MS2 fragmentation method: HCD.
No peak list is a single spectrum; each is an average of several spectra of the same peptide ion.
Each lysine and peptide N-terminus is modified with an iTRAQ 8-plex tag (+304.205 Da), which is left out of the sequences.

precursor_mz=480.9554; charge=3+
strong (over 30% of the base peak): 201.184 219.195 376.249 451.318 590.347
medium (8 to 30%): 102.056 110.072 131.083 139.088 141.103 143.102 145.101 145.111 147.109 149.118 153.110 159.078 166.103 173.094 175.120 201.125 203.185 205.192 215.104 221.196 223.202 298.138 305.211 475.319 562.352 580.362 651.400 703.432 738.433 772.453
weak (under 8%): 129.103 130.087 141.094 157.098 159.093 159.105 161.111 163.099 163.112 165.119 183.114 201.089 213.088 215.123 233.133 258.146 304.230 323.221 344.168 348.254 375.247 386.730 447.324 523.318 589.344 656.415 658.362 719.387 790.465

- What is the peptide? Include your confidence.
  - AVDLSAEK | very high, 99%

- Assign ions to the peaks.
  [(102.056, "immonium E"), (131.083, "int. SA-CO"), (159.078, "int. SA"), (173.094, "int. AE-CO"), (183.114, "int. LS-H2O"), (201.089, "int. AE"), (201.125, "int. LS"), (215.104, "int. VD"), (305.211, "whole tag"), (348.254, "a1+"), (376.249, "b1+"), (447.324, "a2+"), (451.318, "y1+"), (475.319, "b2+"), (562.352, "a3+"), (580.362, "y2+"), (590.347, "b3+"), (651.400, "y3+"), (703.432, "b4+"), (738.433, "y4+"), (772.453, "b5-H2O+"), (790.465, "b5+")]

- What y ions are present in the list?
  y1, y2, y3 and y4.

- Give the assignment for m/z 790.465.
  The identity of the m/z 790.465 peak is b5+: the first 5 residues (AVDLS), charge 1+.

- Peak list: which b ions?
  b1, b2, b3, b4 and b5.

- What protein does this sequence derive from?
  Protein YhfA (yhfA, P0ADX1), residues 104 to 111.